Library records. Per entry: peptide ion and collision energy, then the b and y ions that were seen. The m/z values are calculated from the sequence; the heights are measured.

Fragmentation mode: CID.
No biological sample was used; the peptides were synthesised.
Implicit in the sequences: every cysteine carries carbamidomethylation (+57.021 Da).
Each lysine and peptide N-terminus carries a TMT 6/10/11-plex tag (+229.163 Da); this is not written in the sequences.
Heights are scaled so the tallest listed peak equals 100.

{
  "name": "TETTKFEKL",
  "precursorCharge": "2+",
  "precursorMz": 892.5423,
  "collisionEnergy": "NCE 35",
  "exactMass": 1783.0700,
  "data": [[331.218,5,"b1"],[460.260,14,"b2"],[489.360,27,"y2"],[510.311,2,"b5^2"],[561.308,5,"b3"],[561.868,5,"y5^2"],[583.845,2,"b6^2"],[612.392,4,"y6^2"],[618.402,11,"y3"],[648.366,15,"b7^2"],[662.356,8,"b4"],[662.916,27,"y7^2"],[727.437,13,"y8^2"],[765.471,22,"y4"],[826.995,100,"b8^2"],[1019.614,13,"b5"],[1122.729,12,"y5"],[1166.682,9,"b6"],[1223.776,10,"y6"],[1295.725,35,"b7"],[1324.824,17,"y7"],[1453.867,8,"y8"]]
}

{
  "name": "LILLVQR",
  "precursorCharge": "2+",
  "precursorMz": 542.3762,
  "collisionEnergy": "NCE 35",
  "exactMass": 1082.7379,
  "data": [[175.119,51,"y1"],[314.711,1,"y5^2"],[343.254,65,"b1"],[371.253,1,"y6^2"],[402.246,1,"y3"],[456.338,63,"b2"],[515.330,18,"y4"],[569.422,35,"b3"],[628.414,54,"y5"],[682.506,7,"b4"],[741.498,99,"y6"],[909.633,100,"b6"]]
}

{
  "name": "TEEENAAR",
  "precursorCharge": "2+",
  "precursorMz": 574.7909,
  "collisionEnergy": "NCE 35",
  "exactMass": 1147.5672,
  "data": [[175.119,28,"y1"],[246.156,8,"y2"],[317.193,6,"y3"],[331.218,23,"b1"],[345.164,14,"y6^2"],[431.236,83,"y4"],[460.260,65,"b2"],[560.279,78,"y5"],[589.303,74,"b3"],[689.321,64,"y6"],[718.346,100,"b4"],[818.364,35,"y7"],[832.389,62,"b5"],[903.426,81,"b6"],[974.463,96,"b7"]]
}

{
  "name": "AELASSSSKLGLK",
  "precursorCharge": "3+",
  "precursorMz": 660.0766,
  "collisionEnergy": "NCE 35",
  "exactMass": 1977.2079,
  "data": [[273.694,9,"y3^2"],[301.207,13,"b1"],[376.276,39,"y1"],[430.250,48,"b2"],[489.360,11,"y2"],[508.865,20,"y5^2"],[543.334,37,"b3"],[546.381,74,"y3"],[552.381,22,"y6^2"],[595.897,26,"y7^2"],[614.371,26,"b4"],[639.413,52,"y8^2"],[682.929,59,"y9^2"],[701.403,11,"b5"],[716.924,61,"b10^2"],[718.448,76,"y10^2"],[745.435,41,"b11^2"],[774.990,83,"y11^2"],[788.435,22,"b6"],[801.977,52,"b12^2"],[839.511,65,"y12^2"],[875.467,100,"b7"],[962.499,7,"b8"],[1016.723,2,"y5"],[1277.819,7,"y8"],[1364.851,2,"y9"]]
}

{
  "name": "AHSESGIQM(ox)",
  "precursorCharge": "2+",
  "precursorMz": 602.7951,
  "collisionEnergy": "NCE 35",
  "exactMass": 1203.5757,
  "data": [[294.112,10,"y2"],[301.207,1,"b1"],[371.190,2,"b5^2"],[399.701,18,"b6^2"],[407.196,1,"y3"],[438.266,6,"b2"],[456.243,23,"b7^2"],[464.217,1,"y4"],[520.272,100,"b8^2"],[525.298,3,"b3"],[551.249,5,"y5"],[654.341,10,"b4"],[741.373,6,"b5"],[767.324,2,"y7"],[798.394,8,"b6"],[911.478,47,"b7"],[1039.537,11,"b8"]]
}

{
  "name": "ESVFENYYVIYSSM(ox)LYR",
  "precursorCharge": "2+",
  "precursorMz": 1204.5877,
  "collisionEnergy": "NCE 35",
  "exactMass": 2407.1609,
  "data": [[446.245,25,"b2"],[545.313,50,"b3"],[692.382,50,"b4"],[821.424,75,"b5"],[935.467,100,"b6"],[1048.513,50,"y8"],[1098.531,75,"b7"],[1261.594,75,"b8"],[1310.645,25,"y10"],[1360.662,100,"b9"],[1473.746,100,"b10"],[1587.751,25,"y12"],[1636.810,25,"b11"]]
}

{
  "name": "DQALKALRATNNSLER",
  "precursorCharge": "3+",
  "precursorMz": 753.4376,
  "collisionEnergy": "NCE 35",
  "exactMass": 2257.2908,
  "data": [[345.197,12,"b1"],[473.256,3,"b2"],[504.278,2,"y4"],[507.821,5,"b5^2"],[530.778,1,"y9^2"],[543.340,6,"b6^2"],[544.293,3,"b3"],[587.320,2,"y10^2"],[599.882,5,"b7^2"],[618.321,3,"y5"],[622.839,4,"y11^2"],[657.377,9,"b4"],[677.932,11,"b8^2"],[713.451,4,"b9^2"],[732.363,9,"y6"],[763.975,2,"b10^2"],[801.468,2,"y12^2"],[820.996,5,"b11^2"],[833.411,3,"y7"],[858.010,4,"y13^2"],[878.018,11,"b12^2"],[893.528,8,"y14^2"],[904.448,11,"y8"],[921.534,14,"b13^2"],[957.558,34,"y15^2"],[978.076,9,"b14^2"],[1014.635,7,"b5"],[1042.597,100,"b15^2"],[1085.672,1,"b6"],[1198.756,1,"b7"]]
}

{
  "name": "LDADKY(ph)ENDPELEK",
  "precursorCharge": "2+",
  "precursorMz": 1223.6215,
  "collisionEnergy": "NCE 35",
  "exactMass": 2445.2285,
  "data": [[376.276,4,"y1"],[458.281,7,"b2"],[505.318,3,"y2"],[618.402,8,"y3"],[644.345,11,"b4"],[687.341,1,"b7^2"],[801.876,2,"b9^2"],[844.498,100,"y5"],[901.953,5,"y10^2"],[959.525,8,"y6"],[994.985,13,"y12^2"],[1001.603,3,"b5"],[1035.987,2,"b13^2"],[1052.498,5,"y13^2"],[1073.568,4,"y7"],[1202.610,3,"y8"],[1244.633,1,"b6"],[1373.675,4,"b7"],[1445.640,2,"y9"],[1487.718,4,"b8"],[1602.745,59,"b9"],[1802.898,6,"y10"],[1828.841,3,"b11"],[1941.925,2,"b12"],[1988.962,3,"y12"]]
}

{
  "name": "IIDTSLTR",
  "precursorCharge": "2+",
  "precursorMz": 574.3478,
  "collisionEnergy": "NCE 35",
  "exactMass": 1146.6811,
  "data": [[175.119,19,"y1"],[276.167,5,"y2"],[343.254,100,"b1"],[389.251,6,"y3"],[403.224,4,"y7^2"],[456.338,74,"b2"],[476.283,8,"y4"],[577.330,32,"y5"],[672.413,14,"b4"],[692.357,28,"y6"],[759.445,41,"b5"],[805.441,75,"y7"],[872.529,36,"b6"],[973.577,30,"b7"]]
}

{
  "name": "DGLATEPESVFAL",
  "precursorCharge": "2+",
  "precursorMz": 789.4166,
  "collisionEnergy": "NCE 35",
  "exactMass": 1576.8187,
  "data": [[350.207,15,"y3"],[515.303,6,"b3"],[536.308,2,"y5"],[586.340,4,"b4"],[665.350,2,"y6"],[687.387,12,"b5"],[762.403,77,"y7"],[816.430,100,"b6"],[891.446,6,"y8"],[992.494,4,"y9"],[1042.525,6,"b8"],[1063.531,6,"y10"],[1129.557,4,"b9"],[1228.626,58,"b10"],[1375.694,2,"b11"]]
}